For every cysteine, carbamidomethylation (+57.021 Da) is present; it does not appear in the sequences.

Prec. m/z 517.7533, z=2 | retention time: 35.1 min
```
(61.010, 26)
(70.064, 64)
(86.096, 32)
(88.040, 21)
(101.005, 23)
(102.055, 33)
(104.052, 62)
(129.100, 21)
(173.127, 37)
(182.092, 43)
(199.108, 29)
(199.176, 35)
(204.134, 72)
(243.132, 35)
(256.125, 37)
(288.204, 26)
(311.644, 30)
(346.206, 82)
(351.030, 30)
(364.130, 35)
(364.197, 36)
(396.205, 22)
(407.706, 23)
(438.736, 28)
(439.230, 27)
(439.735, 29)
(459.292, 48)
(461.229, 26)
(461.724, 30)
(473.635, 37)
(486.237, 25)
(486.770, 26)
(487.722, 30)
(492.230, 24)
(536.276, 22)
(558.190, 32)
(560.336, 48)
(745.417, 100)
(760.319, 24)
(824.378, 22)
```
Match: [+43.0058]-DMGQTIAAGK 80%
Labelled peaks: [(86.096, "imm L/I"), (88.040, "imm D"), (104.052, "imm M"), (129.100, "y1-H2O+"), (204.134, "y2+"), (346.206, "y4+"), (438.736, "y9++"), (459.292, "y5+"), (558.190, "b5-H2O+"), (560.336, "y6+"), (745.417, "y8+"), (760.319, "b7+")]

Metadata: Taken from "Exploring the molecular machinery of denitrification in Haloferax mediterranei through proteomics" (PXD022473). The origin of the sample is Haloferax mediterranei ATCC 33500. Experimental condition: strain: R-4 (ATCC 33500); material: membrane fraction (detergent micelles); genotype: wild type; treatment: anaerobic with 50 mM nitrate (denitrifying); time: 6 days anaerobic incubation; medium: 20% salt water with 0.5% yeast extract; extract: Triton X-100 solubilised membrane proteins; method: reversed-phase peptide LC, positive ESI QTOF, Auto MS/MS. Proteins were proteolysed with trypsin. Which fragmentation method? CID.